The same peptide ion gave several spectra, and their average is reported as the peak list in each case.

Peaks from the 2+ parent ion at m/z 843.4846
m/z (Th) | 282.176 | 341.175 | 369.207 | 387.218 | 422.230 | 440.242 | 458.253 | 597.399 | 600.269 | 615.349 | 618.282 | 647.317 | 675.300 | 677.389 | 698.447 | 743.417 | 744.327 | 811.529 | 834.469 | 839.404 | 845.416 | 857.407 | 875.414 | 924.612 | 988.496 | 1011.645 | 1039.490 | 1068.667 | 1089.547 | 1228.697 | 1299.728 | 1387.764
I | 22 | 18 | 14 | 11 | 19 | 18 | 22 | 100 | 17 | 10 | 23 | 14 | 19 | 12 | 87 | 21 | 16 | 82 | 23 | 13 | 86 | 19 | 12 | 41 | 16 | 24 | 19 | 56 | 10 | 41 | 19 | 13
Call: VTVSAC(+57.02)GSLLTPVLLR 99%
Chemical formula: C74H132N20O22S
Calculated mass: 1684.9546 Da
Order taken from the database: V1-T2, V3-S4, P12-R16
Interpreted peaks: y5+ at 597.399 | y6+ at 698.447 | y7+ at 811.529 | y8+ at 924.612 | y9+ at 1011.645 | y10+ at 1068.667 | y11+ at 1228.697 | y12+ at 1299.728 | y14++ at 743.417 | b4+ at 387.218 | b5+ at 458.253 | b6+ at 618.282 | b7+ at 675.300 | b9+ at 875.414 | b10+ at 988.496 | b11+ at 1089.547 | b3-H2O+ at 282.176 | b4-H2O+ at 369.207 | b5-H2O+ at 440.242 | b6-H2O+ at 600.269 | b8-H2O+ at 744.327 | b9-H2O+ at 857.407 | a7+ at 647.317 | prec-H2O++ at 834.469

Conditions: Sample: Zea mays. The method of fragmentation was CID.